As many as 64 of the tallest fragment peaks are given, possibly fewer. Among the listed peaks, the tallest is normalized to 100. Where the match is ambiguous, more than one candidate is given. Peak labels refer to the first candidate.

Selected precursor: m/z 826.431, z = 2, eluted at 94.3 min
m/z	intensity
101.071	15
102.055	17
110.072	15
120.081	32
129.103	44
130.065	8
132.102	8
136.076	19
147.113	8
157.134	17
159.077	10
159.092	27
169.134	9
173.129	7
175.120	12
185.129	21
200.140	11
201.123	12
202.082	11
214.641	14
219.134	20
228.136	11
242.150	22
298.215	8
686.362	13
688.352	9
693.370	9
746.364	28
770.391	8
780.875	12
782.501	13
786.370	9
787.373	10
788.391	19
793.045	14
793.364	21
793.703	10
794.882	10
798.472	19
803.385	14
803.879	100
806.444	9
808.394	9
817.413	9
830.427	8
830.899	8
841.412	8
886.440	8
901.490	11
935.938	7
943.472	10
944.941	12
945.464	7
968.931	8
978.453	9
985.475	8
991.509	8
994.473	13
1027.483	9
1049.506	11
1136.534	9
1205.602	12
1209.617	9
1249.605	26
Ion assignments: 132.102 (y1), 219.134 (y2), 1209.617 (y11), 202.082 (b2), 1136.534 (b11), 1249.605 (b12), 201.123 (y2-H2O), 817.413 (parent-H2O^2+), 120.081 (imm(F))
Likeliest peptide: SNAGLSFTKDDLIASL - moderate
Neutral mass: 1650.847 Da

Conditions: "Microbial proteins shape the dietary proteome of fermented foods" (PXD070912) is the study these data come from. Conditions of this sample: material: tempeh; extract: SDS lysate, S-Trap tryptic peptides. Digestion was done with trypsin. Spectra were recorded on Orbitrap Exploris 480 using HCD fragmentation.